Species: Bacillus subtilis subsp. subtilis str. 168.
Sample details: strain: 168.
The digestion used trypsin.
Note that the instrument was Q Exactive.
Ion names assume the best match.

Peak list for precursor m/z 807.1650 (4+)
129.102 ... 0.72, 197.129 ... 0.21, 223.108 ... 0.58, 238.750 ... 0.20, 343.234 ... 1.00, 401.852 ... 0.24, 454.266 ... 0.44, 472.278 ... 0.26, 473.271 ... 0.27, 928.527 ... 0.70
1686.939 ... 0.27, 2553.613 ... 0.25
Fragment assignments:
| m/z | ion |
|---|---|
| 129.102 | y1-H2O |
| 197.129 | int. PV |
| 223.108 | a2 |
| 343.234 | y3 |
| 454.266 | y4-H2O |
| 472.278 | y4 |
| 928.527 | y8 |
Candidate sequences:
  SYDFAQSVATDEVLKSDTVGAITEILEPVK (low, 60%)